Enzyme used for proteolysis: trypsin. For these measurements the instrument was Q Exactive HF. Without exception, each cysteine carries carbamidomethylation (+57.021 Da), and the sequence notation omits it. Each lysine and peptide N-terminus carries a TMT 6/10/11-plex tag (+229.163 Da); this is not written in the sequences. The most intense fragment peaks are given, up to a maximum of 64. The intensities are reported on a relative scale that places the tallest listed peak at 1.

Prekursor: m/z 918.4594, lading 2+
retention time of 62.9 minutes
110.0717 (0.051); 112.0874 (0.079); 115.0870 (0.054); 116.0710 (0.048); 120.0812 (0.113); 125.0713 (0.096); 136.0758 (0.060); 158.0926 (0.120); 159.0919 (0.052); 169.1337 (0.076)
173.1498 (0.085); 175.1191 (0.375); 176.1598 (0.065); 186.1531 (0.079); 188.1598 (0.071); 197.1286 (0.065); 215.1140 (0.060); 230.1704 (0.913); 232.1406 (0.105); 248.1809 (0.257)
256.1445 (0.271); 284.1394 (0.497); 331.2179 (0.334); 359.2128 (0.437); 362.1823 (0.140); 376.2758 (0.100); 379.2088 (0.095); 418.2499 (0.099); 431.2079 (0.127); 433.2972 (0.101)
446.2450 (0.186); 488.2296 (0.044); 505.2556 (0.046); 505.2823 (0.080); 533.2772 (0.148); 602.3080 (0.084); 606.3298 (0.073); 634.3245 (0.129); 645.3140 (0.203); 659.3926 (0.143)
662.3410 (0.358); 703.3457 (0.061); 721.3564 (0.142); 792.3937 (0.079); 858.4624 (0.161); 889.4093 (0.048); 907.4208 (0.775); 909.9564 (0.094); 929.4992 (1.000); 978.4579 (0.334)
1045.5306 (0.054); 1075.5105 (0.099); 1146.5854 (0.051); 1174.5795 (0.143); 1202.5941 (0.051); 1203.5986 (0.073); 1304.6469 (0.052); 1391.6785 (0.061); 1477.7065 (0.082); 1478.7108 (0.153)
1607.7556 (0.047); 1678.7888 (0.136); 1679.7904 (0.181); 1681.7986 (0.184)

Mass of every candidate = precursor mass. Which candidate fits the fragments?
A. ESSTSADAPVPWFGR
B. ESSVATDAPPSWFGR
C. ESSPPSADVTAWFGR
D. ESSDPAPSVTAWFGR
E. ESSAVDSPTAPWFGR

ESSTSADAPVPWFGR, option A. Matched b and y ions: 18 for A, 7 for B, 7 for C, 7 for D and 9 for E.

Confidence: 99%
Peak annotations:
R-NH3 immonium 112.0874
F immonium 120.0812
y1-NH3 158.0926
W immonium 159.0919
PV-CO internal 169.1337
y1 175.1191
PV internal 197.1286
y2-NH3 215.1140
intact tag 230.1704
y2 232.1406
PW-CO internal 256.1445
PW internal 284.1394
a1 331.2179
b1 359.2128
y3-NH3 362.1823
y3 379.2088
a2 418.2499
PWF internal 431.2079
b2 446.2450
PWFG internal 488.2296
a3 505.2823
b3 533.2772
a4 606.3298
b4 634.3245
y5-NH3 645.3140
y5 662.3410
b5-H2O 703.3457
b5 721.3564
b6 792.3937
y7 858.4624
b7-H2O 889.4093
b7 907.4208
y8 929.4992
b8 978.4579
b9 1075.5105
a10 1146.5854
b10 1174.5795
y11 1202.5941
y11 isotope 1203.5986
y14 1477.7065